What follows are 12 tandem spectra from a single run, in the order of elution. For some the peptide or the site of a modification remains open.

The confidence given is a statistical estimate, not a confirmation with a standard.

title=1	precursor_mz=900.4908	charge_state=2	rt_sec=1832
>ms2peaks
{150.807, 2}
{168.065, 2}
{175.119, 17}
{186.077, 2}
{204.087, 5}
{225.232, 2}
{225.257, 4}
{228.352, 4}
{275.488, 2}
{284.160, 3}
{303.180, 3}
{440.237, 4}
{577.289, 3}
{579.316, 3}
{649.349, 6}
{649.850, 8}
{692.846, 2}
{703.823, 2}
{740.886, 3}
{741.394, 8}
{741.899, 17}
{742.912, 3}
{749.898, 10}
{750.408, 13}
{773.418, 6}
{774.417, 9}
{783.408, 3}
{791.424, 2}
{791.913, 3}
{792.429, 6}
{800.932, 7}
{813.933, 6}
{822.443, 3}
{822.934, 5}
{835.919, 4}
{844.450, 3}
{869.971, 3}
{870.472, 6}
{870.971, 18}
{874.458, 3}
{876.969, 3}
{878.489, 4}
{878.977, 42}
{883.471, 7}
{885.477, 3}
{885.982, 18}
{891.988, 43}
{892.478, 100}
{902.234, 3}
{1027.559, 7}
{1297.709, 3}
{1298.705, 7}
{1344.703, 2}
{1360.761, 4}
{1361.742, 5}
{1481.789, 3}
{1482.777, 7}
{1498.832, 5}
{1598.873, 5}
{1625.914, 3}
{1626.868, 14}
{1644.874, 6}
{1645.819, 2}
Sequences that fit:
1. LSTPSPSSIRPVHHQR isolated at M+1 (highly likely, 85%)
Peaks accounted for:
* 175.119 = y1
* 284.160 = b3-H2O
* 303.180 = y2
* 440.237 = y3
* 577.289 = y4
* 740.886 = y13-NH3++
* 741.394 = y13-NH3++ iso1
* 773.418 = y6
* 774.417 = y6 iso1
* 791.424 = y14-NH3++
* 870.472 = b9
* 1598.873 = y14

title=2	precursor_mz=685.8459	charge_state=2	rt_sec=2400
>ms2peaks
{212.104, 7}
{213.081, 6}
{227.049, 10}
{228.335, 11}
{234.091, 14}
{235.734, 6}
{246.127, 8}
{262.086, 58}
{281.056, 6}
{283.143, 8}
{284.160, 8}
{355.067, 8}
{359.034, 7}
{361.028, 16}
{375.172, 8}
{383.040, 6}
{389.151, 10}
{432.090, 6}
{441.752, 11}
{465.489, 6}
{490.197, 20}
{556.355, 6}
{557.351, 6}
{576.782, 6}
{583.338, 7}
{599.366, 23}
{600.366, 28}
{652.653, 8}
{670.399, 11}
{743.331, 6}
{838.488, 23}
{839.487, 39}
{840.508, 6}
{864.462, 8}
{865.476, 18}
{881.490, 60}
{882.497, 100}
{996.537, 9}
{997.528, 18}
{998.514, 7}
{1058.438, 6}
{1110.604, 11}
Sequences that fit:
1. TC[Carbamidomethyl]LDPNAPGVK[Carbamyl]R (less likely, 35%)
Peaks accounted for:
* 234.091 = a2
* 262.086 = b2
* 283.143 = int. PNA
* 375.172 = b3
* 389.151 = int. C[Carbamidomethyl]LD
* 490.197 = b4
* 599.366 = y5
* 670.399 = y6
* 864.462 = y8-NH3
* 881.490 = y8
* 996.537 = y9

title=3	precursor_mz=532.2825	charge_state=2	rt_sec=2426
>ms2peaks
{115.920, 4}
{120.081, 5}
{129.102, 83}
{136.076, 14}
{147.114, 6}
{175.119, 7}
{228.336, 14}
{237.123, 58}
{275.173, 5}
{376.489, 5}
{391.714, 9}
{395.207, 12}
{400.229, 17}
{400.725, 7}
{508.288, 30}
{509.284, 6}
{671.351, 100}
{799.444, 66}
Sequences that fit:
1. TYKYLYGR (almost certain, 99%)
Peptide ends: one end was not made by the enzyme
Peaks accounted for:
* 136.076 = imm(Y)
* 175.119 = y1
* 237.123 = a2
* 391.714 = y6-NH3++
* 395.207 = y3
* 400.229 = y6++
* 508.288 = y4
* 671.351 = y5
* 799.444 = y6

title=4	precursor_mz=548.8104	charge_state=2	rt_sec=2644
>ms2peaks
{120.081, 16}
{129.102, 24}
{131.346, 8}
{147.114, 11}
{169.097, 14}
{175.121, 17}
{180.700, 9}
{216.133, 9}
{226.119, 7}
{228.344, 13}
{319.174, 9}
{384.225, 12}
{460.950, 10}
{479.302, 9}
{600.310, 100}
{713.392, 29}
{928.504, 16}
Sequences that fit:
1. PASKLPVGGDR (more likely than not, 80%)
Peaks accounted for:
* 169.097 = b2
* 175.121 = y1
* 216.133 = int. SK
* 384.225 = b4
* 479.302 = b5-H2O
* 600.310 = y6
* 713.392 = y7
* 928.504 = y9

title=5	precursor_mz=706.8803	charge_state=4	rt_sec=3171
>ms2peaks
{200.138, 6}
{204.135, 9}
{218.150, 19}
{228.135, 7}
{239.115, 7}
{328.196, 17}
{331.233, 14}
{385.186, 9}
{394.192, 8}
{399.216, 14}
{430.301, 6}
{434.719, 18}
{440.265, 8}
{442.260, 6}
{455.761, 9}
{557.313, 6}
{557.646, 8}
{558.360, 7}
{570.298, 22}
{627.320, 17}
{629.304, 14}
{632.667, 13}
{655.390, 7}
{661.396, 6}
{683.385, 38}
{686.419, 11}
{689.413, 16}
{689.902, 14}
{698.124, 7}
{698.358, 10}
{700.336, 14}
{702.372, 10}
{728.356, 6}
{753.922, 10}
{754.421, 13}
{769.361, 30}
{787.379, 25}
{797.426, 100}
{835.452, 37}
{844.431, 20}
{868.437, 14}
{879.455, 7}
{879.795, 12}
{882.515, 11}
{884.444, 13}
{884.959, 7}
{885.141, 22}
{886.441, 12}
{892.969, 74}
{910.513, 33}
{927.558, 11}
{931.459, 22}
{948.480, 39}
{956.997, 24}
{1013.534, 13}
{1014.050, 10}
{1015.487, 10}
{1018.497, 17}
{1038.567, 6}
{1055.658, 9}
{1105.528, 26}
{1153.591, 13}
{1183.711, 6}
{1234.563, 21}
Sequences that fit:
1. AVNREINLQDYEGHQKQLQQVIAK isolated at M+2 (almost certain, 99%)
Peaks accounted for:
* 200.138 = y2-H2O
* 218.150 = y2
* 228.135 = int. IN
* 331.233 = y3
* 399.216 = b7++
* 430.301 = y4
* 455.761 = b8++
* 557.313 = y14+++
* 557.646 = y14+++ iso1
* 558.360 = y5
* 570.298 = b5
* 655.390 = a6
* 683.385 = b6
* 686.419 = y6
* 753.922 = y13++
* 754.421 = y13++ iso1
* 797.426 = b7
* 835.452 = y14++
* 882.515 = a8
* 884.444 = y15-NH3++
* 892.969 = y15++
* 910.513 = b8
* 927.558 = y8
* 948.480 = b16++
* 956.997 = y16++
* 1013.534 = y17++
* 1038.567 = b9
* 1055.658 = y9
* 1153.591 = b10
* 1183.711 = y10

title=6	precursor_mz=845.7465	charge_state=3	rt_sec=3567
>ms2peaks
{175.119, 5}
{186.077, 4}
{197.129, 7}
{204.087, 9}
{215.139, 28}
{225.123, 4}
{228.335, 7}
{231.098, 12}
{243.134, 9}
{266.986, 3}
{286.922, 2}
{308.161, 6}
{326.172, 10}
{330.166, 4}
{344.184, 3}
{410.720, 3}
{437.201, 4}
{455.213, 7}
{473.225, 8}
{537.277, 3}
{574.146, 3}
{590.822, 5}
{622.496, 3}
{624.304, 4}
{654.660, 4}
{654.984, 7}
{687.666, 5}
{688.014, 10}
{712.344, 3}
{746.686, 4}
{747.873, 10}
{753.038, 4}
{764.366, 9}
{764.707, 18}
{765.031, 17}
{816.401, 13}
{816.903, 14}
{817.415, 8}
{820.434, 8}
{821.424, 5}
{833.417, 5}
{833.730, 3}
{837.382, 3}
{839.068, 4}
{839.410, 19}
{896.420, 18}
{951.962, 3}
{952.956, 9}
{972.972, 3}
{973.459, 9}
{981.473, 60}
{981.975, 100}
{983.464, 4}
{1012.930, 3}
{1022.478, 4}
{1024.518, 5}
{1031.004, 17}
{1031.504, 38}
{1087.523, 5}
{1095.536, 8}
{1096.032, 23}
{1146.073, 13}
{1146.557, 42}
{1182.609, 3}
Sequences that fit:
1. EITEVGLC[Carbamidomethyl]HAQDRGFPVSFQSR isolated at M+2 (almost certain, 99%)
Peaks accounted for:
* 175.119 = y1
* 197.129 = int. PV
* 215.139 = a2
* 225.123 = b2-H2O
* 231.098 = int. TE
* 243.134 = b2
* 326.172 = b3-H2O
* 330.166 = int. TEV
* 344.184 = b3
* 410.720 = y7++
* 455.213 = b4-H2O
* 473.225 = b4
* 537.277 = y4
* 590.822 = y10++
* 624.304 = y5
* 712.344 = y12++
* 747.873 = y13++
* 764.366 = y20+++
* 764.707 = y20+++ iso1
* 816.401 = y14++
* 816.903 = y14++ iso1
* 820.434 = y7
* 839.068 = p-H2O+++
* 839.410 = p-NH3+++
* 896.420 = y15++
* 952.956 = y16++
* 972.972 = y17-NH3++
* 981.473 = y17++
* 981.975 = y17++ iso1
* 1022.478 = y18-NH3++
* 1024.518 = y9
* 1031.004 = y18++
* 1031.504 = y18++ iso1
* 1095.536 = y19++
* 1096.032 = y19++ iso1
* 1146.073 = y20++

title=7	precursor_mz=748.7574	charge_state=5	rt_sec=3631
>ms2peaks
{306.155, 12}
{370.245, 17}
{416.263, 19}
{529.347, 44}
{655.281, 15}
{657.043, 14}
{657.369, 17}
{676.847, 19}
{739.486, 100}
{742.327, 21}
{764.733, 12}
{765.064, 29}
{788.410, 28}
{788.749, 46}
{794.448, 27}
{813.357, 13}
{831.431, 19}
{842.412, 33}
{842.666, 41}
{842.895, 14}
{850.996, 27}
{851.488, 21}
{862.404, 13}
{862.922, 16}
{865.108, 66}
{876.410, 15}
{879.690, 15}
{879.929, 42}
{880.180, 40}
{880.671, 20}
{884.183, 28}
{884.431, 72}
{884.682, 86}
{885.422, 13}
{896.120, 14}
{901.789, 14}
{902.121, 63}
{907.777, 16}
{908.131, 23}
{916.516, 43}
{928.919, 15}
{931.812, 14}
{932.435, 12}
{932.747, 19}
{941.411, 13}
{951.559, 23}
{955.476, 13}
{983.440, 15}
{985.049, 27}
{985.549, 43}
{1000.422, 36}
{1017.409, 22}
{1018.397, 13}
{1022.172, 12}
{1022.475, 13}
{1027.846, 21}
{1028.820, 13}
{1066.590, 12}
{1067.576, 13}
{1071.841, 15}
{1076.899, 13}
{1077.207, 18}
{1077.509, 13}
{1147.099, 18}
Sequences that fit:
1. GM[Oxidation]PAHFSDSAQTEAC[Carbamidomethyl]YHMLSRPQPAPDPLLLQR isolated at M+2 (more likely than not, 80%)
2. GM[Oxidation]PAHFSDSAQ[Deamidated]TEAC[Carbamidomethyl]YHMLSRPQPAPDPLLLQR isolated at M+1 (less likely, 5%)
Peaks accounted for (first sequence):
* 306.155 = int. PAH
* 370.245 = y6++
* 416.263 = y3
* 529.347 = y4
* 655.281 = int. PAHFSD
* 657.043 = y17+++
* 739.486 = y6
* 764.733 = y19+++
* 765.064 = y19+++ iso1
* 788.410 = y20+++
* 788.749 = y20+++ iso1
* 794.448 = y14++
* 831.431 = y21+++
* 850.996 = y15++
* 865.108 = y22+++
* 907.777 = y23+++
* 916.516 = y16++
* 951.559 = y8
* 985.049 = y17++
* 985.549 = y17++ iso1
* 1000.422 = b27+++
* 1017.409 = b10
* 1027.846 = y27+++
* 1066.590 = y18++

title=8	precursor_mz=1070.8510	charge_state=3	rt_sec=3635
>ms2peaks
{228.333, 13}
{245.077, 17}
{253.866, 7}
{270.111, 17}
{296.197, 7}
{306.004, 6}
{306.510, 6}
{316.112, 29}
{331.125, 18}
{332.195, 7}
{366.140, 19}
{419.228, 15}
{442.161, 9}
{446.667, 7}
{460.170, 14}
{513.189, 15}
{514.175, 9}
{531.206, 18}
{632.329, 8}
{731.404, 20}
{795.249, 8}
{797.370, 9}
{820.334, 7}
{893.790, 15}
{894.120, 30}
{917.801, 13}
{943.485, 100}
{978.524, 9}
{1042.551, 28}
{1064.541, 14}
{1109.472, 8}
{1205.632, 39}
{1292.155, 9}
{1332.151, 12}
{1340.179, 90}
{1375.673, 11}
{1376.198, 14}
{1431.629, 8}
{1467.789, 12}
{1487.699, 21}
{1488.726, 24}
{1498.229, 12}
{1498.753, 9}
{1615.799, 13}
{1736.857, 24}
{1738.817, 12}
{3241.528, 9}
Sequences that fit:
1. SQDEAPGDPTQQLNLKGC[Carbamidomethyl]EVVPDVNVSGQK isolated at M+1 (highly likely, 90%)
Peaks accounted for:
* 245.077 = int. DE
* 270.111 = int. PGD
* 296.197 = int. VVP
* 316.112 = int. DEA
* 331.125 = b3
* 332.195 = y3
* 419.228 = y4
* 442.161 = b4-H2O
* 460.170 = b4
* 513.189 = b5-H2O
* 514.175 = b5-NH3
* 531.206 = b5
* 632.329 = y6
* 731.404 = y7
* 943.485 = y9
* 978.524 = y18++
* 1042.551 = y10
* 1205.632 = y22++
* 1340.179 = y25++
* 1375.673 = y26++
* 1487.699 = y14
* 1488.726 = y28-H2O++
* 1615.799 = y15

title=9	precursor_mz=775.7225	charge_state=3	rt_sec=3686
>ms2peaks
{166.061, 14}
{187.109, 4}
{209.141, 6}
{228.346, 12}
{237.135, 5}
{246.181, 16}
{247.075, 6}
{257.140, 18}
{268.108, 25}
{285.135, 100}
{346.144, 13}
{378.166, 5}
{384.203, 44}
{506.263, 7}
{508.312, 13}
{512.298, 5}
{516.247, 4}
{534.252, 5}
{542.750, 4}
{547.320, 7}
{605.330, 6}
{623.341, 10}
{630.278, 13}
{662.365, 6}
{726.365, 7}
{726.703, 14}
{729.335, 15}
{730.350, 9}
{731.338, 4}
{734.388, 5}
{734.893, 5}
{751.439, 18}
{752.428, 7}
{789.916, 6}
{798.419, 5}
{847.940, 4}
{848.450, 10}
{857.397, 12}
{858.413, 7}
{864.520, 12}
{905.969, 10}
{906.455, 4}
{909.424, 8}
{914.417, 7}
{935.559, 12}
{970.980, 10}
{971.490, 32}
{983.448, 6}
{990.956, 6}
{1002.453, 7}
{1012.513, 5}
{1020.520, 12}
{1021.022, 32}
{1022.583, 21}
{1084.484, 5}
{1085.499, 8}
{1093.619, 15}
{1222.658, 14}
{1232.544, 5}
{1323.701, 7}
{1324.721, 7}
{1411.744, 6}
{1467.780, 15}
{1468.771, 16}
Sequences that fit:
1. FHVMDVQGSTEASAIKDYVVK isolated at M+1 (highly likely, 90%)
Peaks accounted for:
* 209.141 = int. HV-CO
* 237.135 = int. HV
* 246.181 = y2
* 247.075 = int. MD
* 257.140 = a2
* 285.135 = b2
* 346.144 = int. VMD
* 378.166 = int. DYV
* 384.203 = b3
* 506.263 = int. KDYV
* 508.312 = y4
* 542.750 = b10-H2O++
* 547.320 = y10++
* 605.330 = y5-H2O
* 623.341 = y5
* 630.278 = b5
* 662.365 = y12++
* 726.365 = y20+++
* 726.703 = y20+++ iso1
* 729.335 = b6
* 734.388 = y14++
* 734.893 = y14++ iso1
* 751.439 = y6
* 789.916 = y15-NH3++
* 798.419 = y15++
* 847.940 = y16++
* 857.397 = b7
* 864.520 = y7
* 914.417 = b8
* 935.559 = y8
* 970.980 = y18++
* 971.490 = y18++ iso1
* 983.448 = b9-H2O
* 1020.520 = y19++
* 1021.022 = y19++ iso1
* 1022.583 = y9
* 1084.484 = b10-H2O
* 1093.619 = y10
* 1222.658 = y11
* 1323.701 = y12
* 1467.780 = y14
* 1468.771 = y14 iso1

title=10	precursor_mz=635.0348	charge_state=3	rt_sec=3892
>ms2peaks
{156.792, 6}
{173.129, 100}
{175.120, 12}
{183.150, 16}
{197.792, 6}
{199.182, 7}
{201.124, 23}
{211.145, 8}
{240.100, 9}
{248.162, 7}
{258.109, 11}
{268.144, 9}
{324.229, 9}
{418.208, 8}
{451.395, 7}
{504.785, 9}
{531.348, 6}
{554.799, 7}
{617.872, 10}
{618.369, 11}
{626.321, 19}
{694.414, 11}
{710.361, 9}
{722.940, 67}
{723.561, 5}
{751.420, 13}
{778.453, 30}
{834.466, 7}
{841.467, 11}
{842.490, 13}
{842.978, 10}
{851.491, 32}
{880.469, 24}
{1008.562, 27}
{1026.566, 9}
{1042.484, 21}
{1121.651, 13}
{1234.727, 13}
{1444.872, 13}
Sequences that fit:
1. SIEQPILLKEGFMIKR isolated at M+1 (almost certain, 99%)
Peaks accounted for:
* 173.129 = a2
* 175.120 = y1
* 183.150 = int. PI-CO
* 201.124 = b2
* 211.145 = int. PI
* 240.100 = int. EQ-H2O
* 258.109 = int. EQ
* 324.229 = int. PIL
* 504.785 = y8++
* 617.872 = y10++
* 618.369 = y10++ iso1
* 694.414 = y5
* 722.940 = y12++
* 751.420 = y6
* 778.453 = y13-NH3++
* 842.490 = y14-H2O++
* 842.978 = y14-NH3++
* 851.491 = y14++
* 880.469 = y7
* 1008.562 = y8
* 1121.651 = y9
* 1234.727 = y10
* 1444.872 = y12

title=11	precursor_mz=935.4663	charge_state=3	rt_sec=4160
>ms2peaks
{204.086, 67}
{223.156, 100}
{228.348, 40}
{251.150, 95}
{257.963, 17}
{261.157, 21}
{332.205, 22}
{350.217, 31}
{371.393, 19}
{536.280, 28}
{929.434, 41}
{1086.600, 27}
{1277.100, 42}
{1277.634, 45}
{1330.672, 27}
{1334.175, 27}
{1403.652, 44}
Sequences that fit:
1. HIVTFDGQNFKLTGSC[Carbamidomethyl]SYVIFQNK isolated at M+1 (about even, 60%)
Peaks accounted for:
* 223.156 = a2
* 251.150 = b2
* 261.157 = y2
* 332.205 = b3-H2O
* 350.217 = b3
* 536.280 = y4
* 1277.100 = y22++
* 1403.652 = y12

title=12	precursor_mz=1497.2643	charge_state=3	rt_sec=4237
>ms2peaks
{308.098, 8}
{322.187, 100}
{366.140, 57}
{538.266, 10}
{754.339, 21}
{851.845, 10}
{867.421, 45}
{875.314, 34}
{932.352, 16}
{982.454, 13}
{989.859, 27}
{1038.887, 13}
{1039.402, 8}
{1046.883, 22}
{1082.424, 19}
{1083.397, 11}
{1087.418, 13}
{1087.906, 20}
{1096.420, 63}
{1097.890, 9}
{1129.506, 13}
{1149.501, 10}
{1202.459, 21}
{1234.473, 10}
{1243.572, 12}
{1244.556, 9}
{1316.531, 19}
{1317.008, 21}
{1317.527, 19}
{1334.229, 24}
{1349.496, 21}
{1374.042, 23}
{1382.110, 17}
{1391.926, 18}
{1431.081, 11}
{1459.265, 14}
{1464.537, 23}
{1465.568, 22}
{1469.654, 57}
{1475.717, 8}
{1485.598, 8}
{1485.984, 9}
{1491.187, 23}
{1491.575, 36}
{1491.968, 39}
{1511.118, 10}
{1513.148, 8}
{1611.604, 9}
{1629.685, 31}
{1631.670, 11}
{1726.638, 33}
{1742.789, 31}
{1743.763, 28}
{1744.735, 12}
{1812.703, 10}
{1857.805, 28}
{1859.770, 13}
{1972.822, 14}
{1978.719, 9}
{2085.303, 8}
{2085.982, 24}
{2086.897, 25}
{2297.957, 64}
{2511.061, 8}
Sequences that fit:
1. DSDGDGRGDAC[Carbamidomethyl]KDDFDHDNVPDIDDIC[Carbamidomethyl]PENFDISETDFR isolated at M+1 (almost certain, 99%)
Peaks accounted for:
* 322.187 = y2
* 538.266 = y4
* 754.339 = y6
* 867.421 = y7
* 875.314 = b9
* 932.352 = b17++
* 982.454 = y8
* 989.859 = b18++
* 1046.883 = b19++
* 1087.418 = b20-H2O++
* 1087.906 = b20-NH3++
* 1096.420 = b20++
* 1129.506 = y9
* 1149.501 = y19++
* 1202.459 = b22++
* 1234.473 = b12
* 1243.572 = y10
* 1316.531 = b24++
* 1349.496 = b13
* 1374.042 = b25++
* 1382.110 = y23++
* 1431.081 = y24-NH3++
* 1464.537 = b14
* 1469.654 = y12
* 1513.148 = y25++
* 1611.604 = b15
* 1629.685 = y13
* 1726.638 = b16
* 1742.789 = y14
* 1857.805 = y15
* 1972.822 = y16
* 1978.719 = b18
* 2297.957 = y19
* 2511.061 = y21

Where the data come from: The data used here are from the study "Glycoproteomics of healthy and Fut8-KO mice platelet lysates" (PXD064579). Sample species: Mus musculus. Platelet lysate proteins reduced, alkylated, trypsin digested, desalted on R3-C18 SPE, glycopeptides enriched by ZIC-HILIC-C8 SPE; nanoLC C18 75 min gradient, Orbitrap Exploris 480 positive mode DDA top10 HCD. Sample details: material: platelet lysate; extract: HILIC glycopeptide enrichment of tryptic peptides. Protease for the digest: trypsin. Fragmentation was carried out by HCD, with Orbitrap Exploris 480 as the instrument.